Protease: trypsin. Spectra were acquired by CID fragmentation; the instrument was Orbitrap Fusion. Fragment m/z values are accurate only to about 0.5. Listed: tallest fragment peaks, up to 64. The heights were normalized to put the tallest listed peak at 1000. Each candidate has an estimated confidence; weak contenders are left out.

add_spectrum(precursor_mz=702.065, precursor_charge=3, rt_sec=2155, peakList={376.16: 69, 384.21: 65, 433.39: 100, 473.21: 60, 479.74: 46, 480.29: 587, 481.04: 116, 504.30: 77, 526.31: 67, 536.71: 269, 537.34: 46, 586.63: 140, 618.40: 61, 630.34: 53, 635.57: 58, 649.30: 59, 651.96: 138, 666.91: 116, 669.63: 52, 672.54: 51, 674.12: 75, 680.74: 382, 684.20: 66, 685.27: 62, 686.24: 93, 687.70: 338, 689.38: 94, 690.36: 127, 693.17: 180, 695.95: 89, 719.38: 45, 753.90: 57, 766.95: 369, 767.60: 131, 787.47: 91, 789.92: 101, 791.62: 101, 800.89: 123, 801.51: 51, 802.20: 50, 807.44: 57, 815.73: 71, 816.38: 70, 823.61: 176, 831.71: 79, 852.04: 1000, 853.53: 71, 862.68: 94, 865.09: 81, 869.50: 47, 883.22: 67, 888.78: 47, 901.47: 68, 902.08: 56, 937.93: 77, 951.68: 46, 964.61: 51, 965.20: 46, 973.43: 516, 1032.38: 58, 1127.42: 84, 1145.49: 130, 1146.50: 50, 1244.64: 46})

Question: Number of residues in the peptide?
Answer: 16 residues in total.

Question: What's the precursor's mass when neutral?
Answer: It comes to 2103.173 Da, via (m/z − 1.00728) × 3.

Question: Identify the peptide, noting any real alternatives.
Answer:
1) SGASVGIDDMVIPEK[+229.1629]K[+229.1629] [near certain]

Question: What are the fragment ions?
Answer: 384.21 [b5-H2O], 480.29 [y4²⁺], 586.63 [y6²⁺], 651.96 [y7²⁺], 686.24 [b14²⁺], 687.70 [b8], 766.95 [y9²⁺], 823.61 [y10²⁺], 852.04 [y11²⁺], 862.68 [y3], 865.09 [b15²⁺], 1145.49 [b12], 1146.50 [b12 13C]

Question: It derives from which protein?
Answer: DNA-directed RNA polymerase subunit beta' (rpoC, P0A8T8), residues 635 to 650.